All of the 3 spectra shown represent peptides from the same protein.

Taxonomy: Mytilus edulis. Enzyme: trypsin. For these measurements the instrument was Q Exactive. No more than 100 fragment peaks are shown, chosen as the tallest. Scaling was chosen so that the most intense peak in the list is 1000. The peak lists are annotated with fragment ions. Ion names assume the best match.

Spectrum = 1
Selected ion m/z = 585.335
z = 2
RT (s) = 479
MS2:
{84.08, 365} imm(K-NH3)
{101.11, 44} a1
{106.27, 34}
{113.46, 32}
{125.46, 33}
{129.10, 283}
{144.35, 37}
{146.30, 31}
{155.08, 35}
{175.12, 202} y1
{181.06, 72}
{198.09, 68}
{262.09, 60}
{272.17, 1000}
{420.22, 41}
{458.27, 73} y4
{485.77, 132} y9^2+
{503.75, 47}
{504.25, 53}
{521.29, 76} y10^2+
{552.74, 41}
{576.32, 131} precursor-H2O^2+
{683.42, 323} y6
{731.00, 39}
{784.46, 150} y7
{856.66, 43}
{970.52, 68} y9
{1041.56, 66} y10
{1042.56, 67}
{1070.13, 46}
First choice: KAGETPKPVSR, 0.99

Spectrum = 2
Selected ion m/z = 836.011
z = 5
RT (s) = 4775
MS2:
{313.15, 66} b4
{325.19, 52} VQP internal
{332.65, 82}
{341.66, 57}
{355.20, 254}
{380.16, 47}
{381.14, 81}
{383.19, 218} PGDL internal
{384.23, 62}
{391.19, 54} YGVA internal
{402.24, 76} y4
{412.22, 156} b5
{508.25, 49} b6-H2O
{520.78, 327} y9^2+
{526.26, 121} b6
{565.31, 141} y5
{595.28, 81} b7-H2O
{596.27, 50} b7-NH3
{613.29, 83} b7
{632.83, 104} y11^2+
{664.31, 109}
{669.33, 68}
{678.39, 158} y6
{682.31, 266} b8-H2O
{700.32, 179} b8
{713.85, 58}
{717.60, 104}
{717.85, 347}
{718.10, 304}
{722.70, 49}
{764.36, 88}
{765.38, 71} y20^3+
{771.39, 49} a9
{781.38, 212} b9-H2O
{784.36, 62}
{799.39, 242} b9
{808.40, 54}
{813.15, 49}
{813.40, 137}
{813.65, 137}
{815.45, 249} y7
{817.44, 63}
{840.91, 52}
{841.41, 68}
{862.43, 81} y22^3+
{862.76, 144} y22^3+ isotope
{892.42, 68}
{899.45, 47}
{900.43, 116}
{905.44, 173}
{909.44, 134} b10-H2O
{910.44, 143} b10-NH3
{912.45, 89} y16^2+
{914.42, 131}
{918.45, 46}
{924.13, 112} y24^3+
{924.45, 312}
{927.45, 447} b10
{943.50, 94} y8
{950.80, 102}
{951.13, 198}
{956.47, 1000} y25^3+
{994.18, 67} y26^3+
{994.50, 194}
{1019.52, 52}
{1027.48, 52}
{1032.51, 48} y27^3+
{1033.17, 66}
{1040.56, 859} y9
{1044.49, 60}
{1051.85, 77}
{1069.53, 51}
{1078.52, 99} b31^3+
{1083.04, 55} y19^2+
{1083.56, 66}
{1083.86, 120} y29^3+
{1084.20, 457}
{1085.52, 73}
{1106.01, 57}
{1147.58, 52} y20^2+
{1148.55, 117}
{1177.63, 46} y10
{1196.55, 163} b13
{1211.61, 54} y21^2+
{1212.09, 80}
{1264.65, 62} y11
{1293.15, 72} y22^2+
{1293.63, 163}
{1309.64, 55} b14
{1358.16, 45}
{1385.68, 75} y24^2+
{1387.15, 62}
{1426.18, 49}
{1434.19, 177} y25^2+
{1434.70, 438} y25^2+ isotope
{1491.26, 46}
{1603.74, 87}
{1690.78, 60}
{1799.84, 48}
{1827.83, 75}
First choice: SPAGVNSSVQPGDLPGQYQEQGRPSVFESHPQHLYGVAR, 0.90; PSAGVNSSVQPGDLPGQYQEQGRPSVFESHPQHLYGVAR, 0.05
These differ by one swap of neighbours.

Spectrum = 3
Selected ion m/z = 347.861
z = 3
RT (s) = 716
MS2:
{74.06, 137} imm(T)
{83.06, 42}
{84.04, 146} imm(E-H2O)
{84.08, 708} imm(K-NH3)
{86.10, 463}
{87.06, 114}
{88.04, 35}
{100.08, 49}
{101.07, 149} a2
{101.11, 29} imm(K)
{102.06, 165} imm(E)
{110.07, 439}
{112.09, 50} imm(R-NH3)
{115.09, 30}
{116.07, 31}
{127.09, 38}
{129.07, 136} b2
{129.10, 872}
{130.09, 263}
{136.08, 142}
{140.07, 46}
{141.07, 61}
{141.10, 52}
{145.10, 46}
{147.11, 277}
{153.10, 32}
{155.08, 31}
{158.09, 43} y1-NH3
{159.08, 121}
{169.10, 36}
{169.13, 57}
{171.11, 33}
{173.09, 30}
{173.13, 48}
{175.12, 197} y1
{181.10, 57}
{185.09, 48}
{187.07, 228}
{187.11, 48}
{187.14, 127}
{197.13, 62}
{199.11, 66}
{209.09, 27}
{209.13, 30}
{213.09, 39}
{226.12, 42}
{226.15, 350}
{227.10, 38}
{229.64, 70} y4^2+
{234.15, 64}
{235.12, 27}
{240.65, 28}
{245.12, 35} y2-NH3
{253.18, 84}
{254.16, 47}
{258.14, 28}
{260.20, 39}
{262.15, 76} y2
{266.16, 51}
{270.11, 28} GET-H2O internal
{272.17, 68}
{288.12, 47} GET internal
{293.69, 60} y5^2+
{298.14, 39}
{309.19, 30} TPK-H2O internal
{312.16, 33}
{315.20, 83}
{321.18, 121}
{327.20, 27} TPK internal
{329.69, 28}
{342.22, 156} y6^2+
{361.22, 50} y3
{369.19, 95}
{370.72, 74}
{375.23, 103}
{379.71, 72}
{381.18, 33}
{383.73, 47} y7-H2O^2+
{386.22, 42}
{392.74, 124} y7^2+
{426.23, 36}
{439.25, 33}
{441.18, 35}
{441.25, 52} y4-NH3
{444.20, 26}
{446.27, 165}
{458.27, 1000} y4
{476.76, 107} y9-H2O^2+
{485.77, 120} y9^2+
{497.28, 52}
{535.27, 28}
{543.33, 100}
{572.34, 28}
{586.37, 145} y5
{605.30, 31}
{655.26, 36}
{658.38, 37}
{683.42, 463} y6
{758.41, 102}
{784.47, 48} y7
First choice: AGETPKPVSR, 0.99
Apparently also in the isolation window: RPDKPASLR, charge 3, m/z 347.20; its peaks: b2 254.16, b3 369.19, y3 375.23, y4 446.27, b4 497.28, y5 543.33

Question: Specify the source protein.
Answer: LIM zinc-binding domain-containing protein (MEDL_68102, A0A8S3VFX6).

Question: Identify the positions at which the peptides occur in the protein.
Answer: SPAGVNSSVQPGDLPGQYQEQGRPSVFESHPQHLYGVAR (548-586), KAGETPKPVSR (618-628), AGETPKPVSR (619-628).

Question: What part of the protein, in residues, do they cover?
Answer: They account for 50 of the protein's 750 residues (7%).